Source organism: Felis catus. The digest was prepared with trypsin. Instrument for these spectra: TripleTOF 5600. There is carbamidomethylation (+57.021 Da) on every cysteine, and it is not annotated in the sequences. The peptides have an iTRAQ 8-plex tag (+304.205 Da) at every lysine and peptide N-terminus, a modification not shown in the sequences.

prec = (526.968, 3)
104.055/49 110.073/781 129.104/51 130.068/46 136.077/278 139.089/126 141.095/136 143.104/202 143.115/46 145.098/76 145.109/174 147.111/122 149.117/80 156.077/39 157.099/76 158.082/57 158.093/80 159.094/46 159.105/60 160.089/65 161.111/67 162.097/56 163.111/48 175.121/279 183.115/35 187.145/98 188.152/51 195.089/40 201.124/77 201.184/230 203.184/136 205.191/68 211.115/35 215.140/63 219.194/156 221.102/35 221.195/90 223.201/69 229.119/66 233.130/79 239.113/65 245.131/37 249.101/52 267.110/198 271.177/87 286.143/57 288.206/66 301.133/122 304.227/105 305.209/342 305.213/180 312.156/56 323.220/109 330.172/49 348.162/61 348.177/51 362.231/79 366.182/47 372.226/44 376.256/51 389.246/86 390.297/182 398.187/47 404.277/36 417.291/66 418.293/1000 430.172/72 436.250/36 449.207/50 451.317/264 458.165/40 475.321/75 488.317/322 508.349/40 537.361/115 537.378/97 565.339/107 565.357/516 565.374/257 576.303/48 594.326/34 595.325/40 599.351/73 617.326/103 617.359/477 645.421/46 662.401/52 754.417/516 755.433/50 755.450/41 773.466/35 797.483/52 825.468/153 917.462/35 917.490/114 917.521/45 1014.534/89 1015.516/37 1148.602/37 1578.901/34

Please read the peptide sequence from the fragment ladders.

A neutral mass of 1577.882 Da follows from the precursor at m/z 526.968 with charge 3+.

y ions, from the C-terminus, starting at water plus a proton (19.018):
y1 175.121: +156.103 = R
y2 288.206: +113.085 = L/I
y3 389.246: +101.040 = T
y4 488.317: +99.071 = V
y5 617.359: +129.042 = E
y6 754.417: +137.058 = H
y7 917.490: +163.073 = Y
y8 1014.534: +97.044 = P
MH+ - last y ion: 564.36 = maybe F + L/I, after taking off the terminal +304.21; order not shown

b series | from N-terminus | start H+ (1.007):
b1 418.293: +417.286 = L/I with the terminal +304.21
b2 565.357: +147.064 = F
b4 825.468: +260.111 = maybe L/I + M(+15.99), or P + Y; order not shown

Sequence matched: IFPYHEVTIR (theoretical mass 1577.887 Da). The masses do not tell L from I, so that choice is not read from the ladders.

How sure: 99%
Peak assignments: imm H at 110.073 | imm Y at 136.077 | y1-NH3 at 158.093 | y1 at 175.121 | internal-VT at 201.124 | internal-EV at 229.119 | internal-HE-CO at 239.113 | internal-HE at 267.110 | y2-NH3 at 271.177 | y2 at 288.206 | intact tag at 305.213 | y3-NH3 at 372.226 | y3 at 389.246 | a1 at 390.297 | b1 at 418.293 | internal-YHE at 430.172 | y4 at 488.317 | a2 at 537.378 | b2 at 565.357 | y5-H2O at 599.351 | y5 at 617.359 | y6 at 754.417 | a4 at 797.483 | b4 at 825.468 | y7 at 917.490 | y8 at 1014.534